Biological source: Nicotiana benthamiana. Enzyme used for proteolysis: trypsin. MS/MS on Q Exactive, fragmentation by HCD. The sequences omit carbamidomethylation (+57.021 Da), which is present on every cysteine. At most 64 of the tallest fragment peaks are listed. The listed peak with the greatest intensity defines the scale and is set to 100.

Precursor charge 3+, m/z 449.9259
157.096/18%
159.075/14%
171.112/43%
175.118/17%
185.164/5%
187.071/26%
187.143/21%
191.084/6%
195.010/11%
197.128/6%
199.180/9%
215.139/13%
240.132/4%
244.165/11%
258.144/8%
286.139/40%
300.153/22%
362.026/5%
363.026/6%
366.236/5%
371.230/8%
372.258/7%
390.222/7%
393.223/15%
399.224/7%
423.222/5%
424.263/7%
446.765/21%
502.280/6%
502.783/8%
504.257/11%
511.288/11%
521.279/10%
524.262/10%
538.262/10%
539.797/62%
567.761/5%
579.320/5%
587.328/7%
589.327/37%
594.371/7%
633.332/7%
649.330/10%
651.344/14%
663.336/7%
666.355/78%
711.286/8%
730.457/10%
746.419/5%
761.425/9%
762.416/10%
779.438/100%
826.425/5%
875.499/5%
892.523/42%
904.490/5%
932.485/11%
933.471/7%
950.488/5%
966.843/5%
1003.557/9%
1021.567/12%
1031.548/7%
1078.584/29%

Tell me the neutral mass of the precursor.
1346.756 Da, where the mass equals 3 times (m/z − 1.00728).

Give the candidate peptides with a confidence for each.
GLVGEIISRFEK
Confidence: 99%
Lower-ranked matches: none in contention

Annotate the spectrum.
[(157.096, "internal VG"), (159.075, "internal GE-CO"), (171.112, "b(2)"), (187.071, "internal GE"), (258.144, "y(2)-H2O"), (286.139, "internal VGE"), (300.153, "internal GEI"), (390.222, "y(6)^2+"), (393.223, "y(10)^3+"), (399.224, "internal LVGE"), (423.222, "y(3)"), (446.765, "y(7)^2+"), (502.280, "y(8)-H2O^2+"), (502.783, "y(8)-H2O^2+ isotope"), (511.288, "y(8)^2+"), (539.797, "y(9)^2+"), (579.320, "y(4)"), (589.327, "y(10)^2+"), (649.330, "y(5)-NH3"), (666.355, "y(5)"), (761.425, "y(6)-H2O"), (762.416, "y(6)-NH3"), (779.438, "y(6)"), (875.499, "y(7)-NH3"), (892.523, "y(7)"), (1003.557, "y(8)-H2O"), (1021.567, "y(8)"), (1078.584, "y(9)")]